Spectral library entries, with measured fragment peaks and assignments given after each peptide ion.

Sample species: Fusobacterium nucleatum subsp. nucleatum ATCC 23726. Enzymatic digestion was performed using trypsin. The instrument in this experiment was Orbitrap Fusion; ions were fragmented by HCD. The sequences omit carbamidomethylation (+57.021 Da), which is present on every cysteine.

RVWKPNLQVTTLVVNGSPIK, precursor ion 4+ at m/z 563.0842
167.082 (69) = internal SP-H2O
171.149 (153)
173.452 (156)
175.119 (120)
183.113 (96)
183.149 (383) = internal PI-CO
185.092 (130) = internal SP
185.165 (89)
187.144 (119) = internal TL-CO
197.129 (71) = internal TL-H2O
200.140 (121) = internal NL-CO
211.144 (225) = internal PI
212.103 (219) = internal PN
215.139 (116) = internal TL
226.083 (221)
228.135 (100) = internal NL
233.165 (101)
242.150 (131) = y5-H2O 2+
243.134 (97)
244.093 (195)
248.161 (301)
256.177 (84) = b2
260.197 (166) = y2
263.139 (251)
280.166 (75) = internal SPI-H2O
294.146 (316)
298.177 (71) = internal SPI
311.172 (187)
325.187 (165) = internal PNL
339.131 (76)
339.167 (122)
339.239 (68) = y3-H2O
357.250 (999) = y3
361.245 (203)
375.236 (112)
408.159 (74)
435.921 (189)
442.257 (390) = b3
444.283 (140) = y4
447.770 (118) = b7 2+
453.247 (167) = internal PNLQ
456.284 (198)
459.284 (100)
468.210 (101)
474.305 (159)
483.294 (110) = y5-H2O
489.290 (116)
497.753 (84)
497.802 (97)
501.304 (586) = y5
503.288 (172) = b8-NH3 2+
508.314 (197)
511.800 (367) = b8 2+
531.302 (67)
545.831 (116)
547.337 (157)
552.322 (98)
553.320 (229)
561.334 (282) = b9 2+
570.352 (294) = b4
589.348 (68)
594.838 (69)
595.332 (76)
598.322 (218) = y6-NH3
602.852 (144) = b10-H2O 2+
611.859 (119) = b10 2+
612.849 (85)
615.348 (942) = y6
616.336 (655)
631.366 (122)
635.354 (106)
639.356 (370)
644.371 (256)
644.415 (116)
653.378 (536) = b11-H2O 2+
662.382 (246) = b11 2+
697.393 (155) = y7-NH3
700.914 (82)
709.919 (108) = b12-H2O 2+
714.417 (817) = y7
715.406 (475)
716.457 (70)
718.924 (133) = b12 2+
750.389 (113)
758.313 (76)
768.398 (455)
781.450 (112) = b6
813.486 (261) = y8
814.479 (143)
830.392 (78)
840.438 (86)
841.428 (120)
857.381 (129)
864.488 (68)
881.486 (237)
892.481 (75)
894.533 (157) = b7
977.571 (78)
995.586 (67)
1022.592 (115) = b8
ID confidence: very high, 99%

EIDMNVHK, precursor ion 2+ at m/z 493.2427
102.055 (98) = a1
104.053 (102) = imm M
110.071 (248) = imm H
112.087 (24)
120.081 (20)
129.066 (184)
129.102 (69) = y1-H2O
130.086 (90) = y1-NH3
133.043 (106)
136.076 (999)
141.066 (22)
147.113 (108) = y1
155.082 (84)
156.077 (90)
158.092 (71)
169.134 (25)
170.118 (52)
171.077 (52)
173.092 (181)
173.457 (31)
175.090 (19)
175.119 (383)
181.097 (22)
183.077 (77)
186.124 (25)
197.129 (679)
201.087 (116)
207.113 (350)
215.114 (38)
215.139 (640) = a2
217.082 (18)
219.080 (110)
220.075 (19)
220.108 (18)
225.124 (129) = b2-H2O
233.165 (47)
235.108 (97)
237.135 (75)
243.134 (21) = b2
246.091 (41)
247.075 (63)
248.071 (21)
248.151 (31)
260.107 (28)
261.160 (25)
266.162 (243) = y2-H2O
273.120 (63)
284.172 (450) = y2
290.146 (19)
314.666 (47) = y5 2+
318.146 (76)
333.167 (36)
340.151 (136) = b3-H2O
344.157 (20)
345.159 (22) = internal MNV
346.140 (156)
351.178 (63) = internal NVH
361.118 (177) = internal DMN
362.183 (54)
364.151 (27)
369.189 (19)
372.179 (32) = y6 2+
374.167 (29)
383.169 (19)
383.241 (92) = y3
391.194 (72)
395.193 (57)
401.179 (58)
417.177 (38)
418.205 (381)
432.192 (26)
454.224 (28)
457.256 (20)
460.187 (62) = internal DMNV
462.247 (26)
475.268 (20)
480.257 (54) = y4-NH3
482.219 (37) = internal MNVH
497.284 (182) = y4
500.228 (20)
504.279 (74)
532.219 (22)
549.246 (324)
552.225 (31)
569.251 (69)
591.311 (223)
597.246 (94)
610.313 (19)
611.298 (19) = y5-NH3
615.257 (45)
620.283 (306)
628.324 (142) = y5
725.341 (41) = y6-H2O
726.328 (40) = y6-NH3
733.331 (19)
734.317 (21)
743.351 (314) = y6
751.341 (319)
783.346 (125)
854.384 (19)
ID confidence: very high, 99%

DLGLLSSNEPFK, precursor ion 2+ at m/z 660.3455
120.081 (87) = imm F
128.107 (46)
129.066 (16)
129.102 (124) = y1-H2O
130.065 (21)
130.086 (63) = y1-NH3
136.076 (114)
141.102 (14)
143.118 (78) = internal LG-CO
147.113 (137) = y1
156.102 (16)
159.092 (38)
169.134 (13)
171.077 (32)
171.113 (44) = internal LG
173.129 (999)
173.452 (41)
175.119 (16)
181.097 (13)
183.113 (60)
189.087 (34)
197.129 (17)
199.071 (16)
199.181 (21)
201.124 (682) = a2
207.113 (23)
211.108 (13) = b2-H2O
215.139 (19)
217.082 (54)
217.134 (55) = internal PF-CO
226.119 (14)
228.135 (15)
229.118 (331) = b2
234.145 (34)
235.108 (23)
239.176 (13)
243.134 (16)
244.093 (25) = internal NE
244.130 (15)
245.129 (57) = internal PF
249.160 (22)
263.140 (13)
265.119 (18)
268.130 (14) = b3-H2O
269.186 (16)
276.171 (23) = y2-H2O
277.155 (20) = y2-NH3
284.197 (25) = internal LGL
286.140 (484) = b3
293.114 (40)
294.182 (122) = y2
302.171 (16)
312.193 (16)
314.099 (22)
331.125 (16) = internal SNE
332.109 (159)
344.146 (37)
353.219 (15)
354.202 (16)
362.135 (29)
371.229 (58) = a4
373.224 (26) = y3-H2O
380.146 (36)
381.214 (180) = b4-H2O
391.235 (384) = y3
399.194 (19)
399.225 (62) = b4
417.199 (35)
418.157 (25) = internal SSNE
427.183 (15)
445.194 (45)
452.251 (18)
492.246 (47)
502.267 (67) = y4-H2O
510.257 (111)
514.215 (21)
520.277 (25) = y4
531.242 (20)
580.263 (15)
581.293 (25)
590.247 (18)
608.258 (24)
634.321 (28) = y5
673.320 (121)
694.379 (18)
721.353 (87) = y6
786.404 (58)
790.372 (18) = y7-H2O
805.410 (13)
808.385 (295) = y7
882.421 (15)
893.474 (16)
901.431 (72)
903.450 (33) = y8-H2O
921.469 (246) = y8
1016.457 (52)
1034.550 (24) = y9
1091.573 (97) = y10
1099.495 (18)
1117.505 (146)
ID confidence: very high, 99%